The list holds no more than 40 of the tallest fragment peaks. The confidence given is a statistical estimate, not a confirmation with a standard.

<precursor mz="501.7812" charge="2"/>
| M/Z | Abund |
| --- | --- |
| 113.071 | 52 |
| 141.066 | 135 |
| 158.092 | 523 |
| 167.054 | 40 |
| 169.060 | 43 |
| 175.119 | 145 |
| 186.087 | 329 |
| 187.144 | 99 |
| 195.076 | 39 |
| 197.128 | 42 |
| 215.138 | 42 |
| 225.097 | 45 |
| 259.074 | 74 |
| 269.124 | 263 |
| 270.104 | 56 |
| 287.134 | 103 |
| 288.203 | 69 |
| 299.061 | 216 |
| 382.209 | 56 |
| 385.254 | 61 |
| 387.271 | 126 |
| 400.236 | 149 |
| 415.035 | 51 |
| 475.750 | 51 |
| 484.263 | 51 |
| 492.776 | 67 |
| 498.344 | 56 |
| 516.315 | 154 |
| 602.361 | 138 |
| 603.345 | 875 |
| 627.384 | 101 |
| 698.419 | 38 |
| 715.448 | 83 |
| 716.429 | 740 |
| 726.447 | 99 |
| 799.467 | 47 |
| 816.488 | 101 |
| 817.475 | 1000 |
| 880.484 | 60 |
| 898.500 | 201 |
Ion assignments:
mz,ion
175.119,y1+
288.203,y2+
387.271,y3+
516.315,y4+
603.345,y5+
716.429,y6+
817.475,y7+
186.087,b2+
287.134,b3+
698.419,y6-H2O+
799.467,y7-H2O+
400.236,y7-H2O++
169.060,b2-NH3+
269.124,b3-H2O+
382.209,b4-H2O+
158.092,a2+
492.776,p-H2O++
187.144,int. TL-CO
197.128,int. TL-H2O
215.138,int. TL
Ranked matches:
* NATLSQ[+0.9840]VLR - confident
Mods: deamidation on Q6
Elemental formula: C42H75N13O15
Theoretical neutral mass: 1001.5506 Da
Precursor error: -2.7 ppm
Matched intensity: 74%
Bond coverage: 7 of 8
From protein: Protein FAM114A2 (FAM114A2, Q9NRY5)
Precursor neutral mass: 1001.548 Da
Order not fixed by the main ion series: N1-A2

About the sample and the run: The specimen is from Homo sapiens. Protein cleavage by trypsin. Fragmentation | HCD.